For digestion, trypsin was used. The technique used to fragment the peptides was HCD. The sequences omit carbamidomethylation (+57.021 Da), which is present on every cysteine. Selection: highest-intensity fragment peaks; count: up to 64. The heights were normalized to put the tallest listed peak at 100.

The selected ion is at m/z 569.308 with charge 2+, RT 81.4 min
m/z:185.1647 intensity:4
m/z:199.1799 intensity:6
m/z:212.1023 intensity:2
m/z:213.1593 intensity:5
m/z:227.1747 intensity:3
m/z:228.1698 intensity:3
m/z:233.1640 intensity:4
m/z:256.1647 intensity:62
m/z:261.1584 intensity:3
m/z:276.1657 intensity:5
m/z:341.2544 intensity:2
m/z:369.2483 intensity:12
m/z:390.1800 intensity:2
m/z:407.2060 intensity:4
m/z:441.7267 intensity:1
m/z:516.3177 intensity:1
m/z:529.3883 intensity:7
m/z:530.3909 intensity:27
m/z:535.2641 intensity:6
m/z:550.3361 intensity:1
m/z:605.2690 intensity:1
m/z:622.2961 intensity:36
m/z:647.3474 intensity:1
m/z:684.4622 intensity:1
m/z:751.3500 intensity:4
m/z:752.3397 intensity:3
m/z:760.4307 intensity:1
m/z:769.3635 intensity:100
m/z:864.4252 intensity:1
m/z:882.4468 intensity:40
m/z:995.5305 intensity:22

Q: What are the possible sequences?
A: [+43.0058]-VLIFSQMTR - 0.99

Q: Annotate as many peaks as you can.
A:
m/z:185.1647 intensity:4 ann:?
m/z:199.1799 intensity:6 ann:int LI-CO
m/z:212.1023 intensity:2 ann:?
m/z:213.1593 intensity:5 ann:?
m/z:227.1747 intensity:3 ann:int LI
m/z:228.1698 intensity:3 ann:a2+
m/z:233.1640 intensity:4 ann:int IF-CO
m/z:256.1647 intensity:62 ann:b2+
m/z:261.1584 intensity:3 ann:int IF
m/z:276.1657 intensity:5 ann:y2+
m/z:341.2544 intensity:2 ann:a3+
m/z:369.2483 intensity:12 ann:b3+
m/z:390.1800 intensity:2 ann:y3-NH3+
m/z:407.2060 intensity:4 ann:y3+
m/z:441.7267 intensity:1 ann:y7++
m/z:516.3177 intensity:1 ann:b4+
m/z:529.3883 intensity:7 ann:?
m/z:530.3909 intensity:27 ann:?
m/z:535.2641 intensity:6 ann:y4+
m/z:550.3361 intensity:1 ann:?
m/z:605.2690 intensity:1 ann:y5-NH3+
m/z:622.2961 intensity:36 ann:y5+
m/z:647.3474 intensity:1 ann:?
m/z:684.4622 intensity:1 ann:?
m/z:751.3500 intensity:4 ann:y6-H2O+
m/z:752.3397 intensity:3 ann:y6-NH3+
m/z:760.4307 intensity:1 ann:?
m/z:769.3635 intensity:100 ann:y6+
m/z:864.4252 intensity:1 ann:?
m/z:882.4468 intensity:40 ann:y7+
m/z:995.5305 intensity:22 ann:y8+

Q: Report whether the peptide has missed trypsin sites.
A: There are none.

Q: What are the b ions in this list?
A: b2, b3 and b4.

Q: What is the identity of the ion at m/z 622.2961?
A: The ion y5+ gives the peak at m/z 622.2961; it corresponds to the last 5 residues (SQMTR), charge 1+.